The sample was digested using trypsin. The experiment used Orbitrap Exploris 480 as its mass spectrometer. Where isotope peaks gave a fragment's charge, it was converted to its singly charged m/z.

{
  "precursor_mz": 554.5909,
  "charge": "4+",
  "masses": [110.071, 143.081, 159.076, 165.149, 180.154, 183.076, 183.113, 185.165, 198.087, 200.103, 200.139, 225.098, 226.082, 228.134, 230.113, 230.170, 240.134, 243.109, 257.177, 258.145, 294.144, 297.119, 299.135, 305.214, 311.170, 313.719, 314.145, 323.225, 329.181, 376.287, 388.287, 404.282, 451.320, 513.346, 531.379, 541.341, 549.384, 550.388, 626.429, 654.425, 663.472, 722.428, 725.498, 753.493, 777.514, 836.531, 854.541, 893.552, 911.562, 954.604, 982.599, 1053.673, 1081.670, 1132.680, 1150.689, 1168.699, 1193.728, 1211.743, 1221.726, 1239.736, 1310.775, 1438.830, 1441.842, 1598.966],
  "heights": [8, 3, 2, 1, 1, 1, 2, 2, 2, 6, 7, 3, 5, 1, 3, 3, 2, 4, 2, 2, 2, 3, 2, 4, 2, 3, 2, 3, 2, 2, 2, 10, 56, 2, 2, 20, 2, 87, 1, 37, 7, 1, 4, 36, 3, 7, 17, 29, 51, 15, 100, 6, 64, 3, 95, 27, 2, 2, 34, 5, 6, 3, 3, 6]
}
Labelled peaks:
451.320  y1 +K[+304.2071]
550.388  y2 +V
663.472  y3 +I
777.514  y4 +N
404.282  b1 +[+304.2071]-V
541.341  b2 +H
654.425  b3 +I
753.493  b4 +V
854.541  b5 +T
911.562  b6 +G
982.599  b7 +A
1081.670  b8 +V
1168.699  b9 +S
1239.736  b10 +A
1310.775  b11 +A
1438.830  b12 +Q
836.531  b5-H2O
893.552  b6-H2O
1150.689  b9-H2O
1221.726  b10-H2O
376.287  a1
513.346  a2
626.429  a3
725.498  a4
954.604  a7
1053.673  a8
1211.743  a10
143.081  int. AA
159.076  int. TG
200.103  int. AQ
200.139  int. NI-CO
228.134  int. NI
230.113  int. TGA
240.134  int. VTG-H2O
243.109  int. QN
258.145  int. VTG
314.145  int. AQN
329.181  int. VTGA
110.071  imm(H)
305.214  whole tag
Likeliest peptide: [+304.2071]-VHIVTGAVSAAQNIVK[+304.2071] (confidence 99%)
Elemental formula: C87[13C]14H173N23[15N]4O27 | Calculated monoisotopic mass: 2214.3345 Da | Precursor mass error: -0.0 ppm | Cleavages seen: 15 of 15 | Neutral mass: 2214.334 Da | Stretches of unproven order: none